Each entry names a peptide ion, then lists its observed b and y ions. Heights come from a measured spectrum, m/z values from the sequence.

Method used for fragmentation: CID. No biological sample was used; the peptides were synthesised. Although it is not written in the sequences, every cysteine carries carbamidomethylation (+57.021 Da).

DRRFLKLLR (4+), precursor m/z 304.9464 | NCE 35
(88.063,1) "y1^2"
(143.417,1) "b3^3"
(144.605,1) "y2^2"
(175.119,23) "y1"
(177.132,1) "y4^3"
(192.440,1) "b4^3"
(201.147,38) "y3^2"
(214.622,4) "b3^2"
(214.827,4) "y5^3"
(230.134,1) "b5^3"
(265.195,3) "y4^2"
(272.135,15) "b2"
(272.833,7) "b6^3"
(288.156,100) "b4^2"
(288.203,100) "y2"
(310.527,3) "b7^3"
(315.883,1) "y7^3"
(321.737,2) "y5^2"
(344.698,31) "b5^2"
(348.222,9) "b8^3"
(367.917,2) "y8^3"
(395.271,7) "y6^2"
(401.287,37) "y3"
(408.746,72) "b6^2"
(428.236,1) "b3"
(465.288,2) "b7^2"
(521.830,1) "b8^2"
(529.382,1) "y4"
(642.466,1) "y5"

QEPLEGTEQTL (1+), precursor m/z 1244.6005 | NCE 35
(355.161,1) "b3"
(361.208,1) "y3"
(468.245,1) "b4"
(490.251,1) "y4"
(591.298,2) "y5"
(597.288,4) "b5"
(648.320,4) "y6"
(654.309,1) "b6"
(755.357,15) "b7"
(777.362,11) "y7"
(884.400,9) "b8"
(890.447,1) "y8"
(987.499,100) "y9"
(1012.458,17) "b9"
(1113.506,17) "b10"
(1116.542,1) "y10"

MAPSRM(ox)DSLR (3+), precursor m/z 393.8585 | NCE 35
(175.119,15) "y1"
(188.121,2) "y3^2"
(203.085,16) "b2"
(272.139,2) "b5^2"
(288.203,2) "y2"
(300.138,1) "b3"
(319.152,1) "y5^2"
(345.657,3) "b6^2"
(375.235,23) "y3"
(446.686,1) "b8^2"
(489.245,100) "y8^2"
(490.262,63) "y4"
(503.228,1) "b9^2"
(524.764,18) "y9^2"
(543.271,1) "b5"
(637.297,1) "y5"
(690.306,4) "b6"
(805.333,1) "b7"
(892.365,1) "b8"

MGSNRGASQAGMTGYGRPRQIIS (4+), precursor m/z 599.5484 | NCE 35
(189.069,1) "b2"
(219.134,1) "y2"
(273.626,1) "b5^2"
(276.101,1) "b3"
(290.515,1) "y7^3"
(302.137,1) "b6^2"
(332.218,1) "y3"
(337.656,1) "b7^2"
(357.219,1) "y6^2"
(381.172,2) "b8^2"
(390.144,1) "b4"
(416.567,1) "y11^3"
(435.269,2) "y7^2"
(445.201,8) "b9^2"
(460.247,1) "y12^3"
(460.277,1) "y4"
(479.254,1) "y13^3"
(480.719,14) "b10^2"
(502.933,1) "y14^3"
(509.230,4) "b11^2"
(545.312,5) "y9^2"
(545.619,5) "y15^3"
(546.245,4) "b5"
(561.588,1) "b17^3"
(573.823,26) "y10^2"
(574.630,15) "y16^3"
(574.750,15) "b12^2"
(603.267,1) "b6"
(616.378,2) "y5"
(617.316,2) "y18^3"
(624.346,24) "y11^2"
(625.274,9) "b13^2"
(653.785,1) "b14^2"
(669.350,1) "y19^3"
(674.304,6) "b7"
(688.659,1) "b20^3"
(689.867,17) "y12^2"
(707.364,5) "y20^3"
(713.430,2) "y6"
(718.377,100) "y13^2"
(726.353,3) "b21^3"
(735.317,1) "b15^2"
(736.375,26) "y21^3"
(753.896,68) "y14^2"
(755.382,73) "y22^3"
(761.336,4) "b8"
(764.048,9) "b22^3"
(817.925,9) "y15^2"
(861.441,5) "y16^2"
(869.532,1) "y7"
(889.394,2) "b9"
(890.404,1) "b18^2"
(896.960,1) "y17^2"
(925.471,1) "y18^2"
(926.553,1) "y8"
(960.432,1) "b10"
(968.455,1) "b19^2"
(1003.521,1) "y19^2"
(1017.453,1) "b11"
(1032.484,1) "b20^2"
(1132.569,1) "y22^2"
(1148.494,1) "b12"

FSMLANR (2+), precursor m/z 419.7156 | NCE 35
(175.119,2) "y1"
(235.108,39) "b2"
(237.145,1) "y4^2"
(289.162,12) "y2"
(302.665,19) "y5^2"
(346.181,2) "y6^2"
(360.199,60) "y3"
(366.148,13) "b3"
(473.283,52) "y4"
(479.232,19) "b4"
(550.269,5) "b5"
(604.324,100) "y5"
(664.312,1) "b6"
(691.356,16) "y6"

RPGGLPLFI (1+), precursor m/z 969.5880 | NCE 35
(279.170,3) "y2"
(311.183,1) "b3"
(368.204,7) "b4"
(392.254,1) "y3"
(481.288,19) "b5"
(489.307,24) "y4"
(578.341,3) "b6"
(602.391,2) "y5"
(659.413,1) "y6"
(691.425,11) "b7"
(716.434,1) "y7"
(813.487,33) "y8"
(838.493,100) "b8"

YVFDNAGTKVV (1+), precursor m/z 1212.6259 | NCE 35
(446.297,1) "y4"
(503.319,3) "y5"
(525.234,2) "b4"
(574.356,3) "y6"
(639.277,1) "b5"
(688.399,11) "y7"
(710.314,7) "b6"
(767.336,2) "b7"
(803.426,2) "y8"
(868.384,6) "b8"
(950.494,10) "y9"
(996.479,17) "b9"
(1049.563,1) "y10"
(1095.547,100) "b10"

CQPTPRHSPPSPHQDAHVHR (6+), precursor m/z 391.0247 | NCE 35
(156.593,5) "y2^2"
(175.119,21) "y1"
(183.440,1) "y4^3"
(206.127,24) "y3^2"
(207.119,3) "y5^3"
(245.461,1) "y6^3"
(274.656,9) "y4^2"
(288.147,9) "y7^3"
(289.096,29) "b2"
(293.141,6) "b7^3"
(310.175,98) "y5^2"
(312.178,23) "y2"
(322.152,27) "b8^3"
(333.834,11) "y8^3"
(366.185,42) "y9^3"
(370.679,35) "b6^2"
(386.149,3) "b3"
(386.854,1) "b10^3"
(395.195,1) "y10^3"
(415.865,12) "b11^3"
(427.546,78) "y11^3"
(431.718,85) "y7^2"
(439.208,41) "b7^2"
(448.216,10) "b12^3"
(459.897,100) "y12^3"
(482.725,37) "b8^2"
(487.197,3) "b4"
(488.908,11) "y13^3"
(493.902,8) "b13^3"
(500.247,11) "y8^2"
(531.251,3) "b9^2"
(548.773,27) "y9^2"
(574.930,3) "b15^3"
(579.777,2) "b10^2"
(584.250,1) "b5"
(598.609,8) "b16^3"
(618.979,7) "y16^3"
(619.342,7) "y5"
(623.293,2) "b11^2"
(640.816,10) "y11^2"
(644.296,1) "b17^3"
(677.318,2) "b18^3"
(689.342,1) "y12^2"
(727.698,1) "y19^3"
(732.858,1) "y13^2"
(734.369,1) "y6"
(740.349,1) "b13^2"
(740.351,1) "b6"
(801.388,1) "y14^2"
(862.428,1) "y7"
(879.438,1) "y15^2"
(897.410,1) "b16^2"
(964.442,1) "b8"
(999.487,1) "y8"

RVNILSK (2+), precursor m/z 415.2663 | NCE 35
(147.113,13) "y1"
(234.145,36) "y2"
(242.156,1) "b4^2"
(256.177,1) "b2"
(298.698,2) "b5^2"
(337.216,3) "y6^2"
(342.214,10) "b6^2"
(347.229,8) "y3"
(370.220,9) "b3"
(460.313,2) "y4"
(483.304,41) "b4"
(574.356,2) "y5"
(596.388,100) "b5"
(673.424,3) "y6"
(683.420,47) "b6"